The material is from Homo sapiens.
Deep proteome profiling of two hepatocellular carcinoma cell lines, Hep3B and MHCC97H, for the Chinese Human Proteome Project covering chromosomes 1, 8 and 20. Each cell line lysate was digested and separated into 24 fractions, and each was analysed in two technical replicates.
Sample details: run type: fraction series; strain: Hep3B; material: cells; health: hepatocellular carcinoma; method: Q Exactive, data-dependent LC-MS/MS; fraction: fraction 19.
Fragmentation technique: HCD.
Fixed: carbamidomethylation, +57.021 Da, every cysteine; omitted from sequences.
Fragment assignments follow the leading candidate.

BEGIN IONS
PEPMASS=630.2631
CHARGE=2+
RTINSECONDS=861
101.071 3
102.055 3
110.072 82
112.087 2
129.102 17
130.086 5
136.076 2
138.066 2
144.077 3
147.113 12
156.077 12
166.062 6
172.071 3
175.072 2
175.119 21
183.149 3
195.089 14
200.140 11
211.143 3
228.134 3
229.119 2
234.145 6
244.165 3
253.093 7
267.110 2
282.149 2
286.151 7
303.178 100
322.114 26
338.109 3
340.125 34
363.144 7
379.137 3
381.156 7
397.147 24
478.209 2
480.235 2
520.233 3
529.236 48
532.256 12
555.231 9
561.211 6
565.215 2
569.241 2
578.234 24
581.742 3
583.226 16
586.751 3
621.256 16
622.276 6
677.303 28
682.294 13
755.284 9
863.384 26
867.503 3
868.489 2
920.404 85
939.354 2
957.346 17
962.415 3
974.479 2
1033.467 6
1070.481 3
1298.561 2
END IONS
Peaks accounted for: y1+ +R = 175.119, y2+ +Q = 303.178, y4+ +CD = 578.234, y5+ +V = 677.303, y6+ +W = 863.384, y7+ +G = 920.404, y8++ +H = 529.236, y9++ +D = 586.751, b3+ +SDH = 340.125, b4+ +G = 397.147, b5+ +W = 583.226, b6+ +V = 682.294, b8+ +CD = 957.346, y2-NH3+ = 286.151, y4-NH3+ = 561.211, y8-H2O++ = 520.233, b3-H2O+ = 322.114, b4-H2O+ = 379.137, b5-H2O+ = 565.215, a2+ = 175.072, a5+ = 555.231, prec-H2O++ = 621.256, internal-HG = 195.089, internal-DH = 253.093, internal-HGWV = 480.235, immonium Q = 101.071, immonium H = 110.072, immonium R-NH3 = 112.087
ID: SDHGWVCDQR
Conf.: 99%
Also possible: none close
PTMs: only the fixed ones
Formula: C51H74N18O18S
Calculated mass: 1258.5149 Da
Precursor mass error: -2.6 ppm
Bonds covered: 8 of 9
From protein: rRNA methyltransferase 3, mitochondrial (MRM3, Q9HC36)
Location: 303-312
Species: Homo sapiens
Measured neutral mass: 1258.512 Da
Residues the ladder does not order: C7-D8